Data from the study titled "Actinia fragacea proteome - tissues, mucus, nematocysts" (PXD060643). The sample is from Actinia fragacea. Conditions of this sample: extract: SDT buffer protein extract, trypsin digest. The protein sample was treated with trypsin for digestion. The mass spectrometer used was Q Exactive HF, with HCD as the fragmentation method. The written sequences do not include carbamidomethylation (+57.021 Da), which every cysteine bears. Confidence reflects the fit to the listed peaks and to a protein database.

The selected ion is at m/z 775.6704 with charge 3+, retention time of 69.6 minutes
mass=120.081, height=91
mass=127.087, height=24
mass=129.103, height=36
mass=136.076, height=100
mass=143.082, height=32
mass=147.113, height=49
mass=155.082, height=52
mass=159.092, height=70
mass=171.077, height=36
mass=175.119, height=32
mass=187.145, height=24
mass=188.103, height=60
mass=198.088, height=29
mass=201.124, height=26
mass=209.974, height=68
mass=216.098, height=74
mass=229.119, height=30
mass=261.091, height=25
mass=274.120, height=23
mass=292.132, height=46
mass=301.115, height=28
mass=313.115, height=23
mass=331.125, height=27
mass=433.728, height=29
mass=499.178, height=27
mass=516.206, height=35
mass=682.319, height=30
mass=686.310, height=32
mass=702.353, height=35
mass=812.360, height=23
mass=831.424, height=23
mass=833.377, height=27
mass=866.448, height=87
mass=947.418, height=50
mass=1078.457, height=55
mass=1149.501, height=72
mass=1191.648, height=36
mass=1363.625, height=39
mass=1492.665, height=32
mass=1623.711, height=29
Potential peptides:
1) NTDNAWMETLAMNFHDETGK, probability 99%
Mods: none
Elemental formula: C98H145N27O35S2
Calculated monoisotopic mass: 2323.9838 Da
Mass error: +2.4 ppm
Cleavages seen: 12 of 19
Protein match: ADP-ribose pyrophosphatase, mitochondrial-like (LOC116291026, A0A6P8HC54)
Neutral mass: 2323.989 Da
Explained peaks: 120.081 immonium F; 129.103 y1-H2O; 147.113 y1; 159.092 immonium W; 188.103 a2; 198.088 b2-H2O; 216.098 b2; 261.091 internal-ME; 301.115 internal-DNA; 313.115 b3-H2O; 331.125 b3; 499.178 b5-NH3; 516.206 b5; 682.319 y12++; 686.310 y6; 812.360 y14++; 833.377 y7; 947.418 y8; 1078.457 y9; 1149.501 y10; 1363.625 y12; 1492.665 y13; 1623.711 y14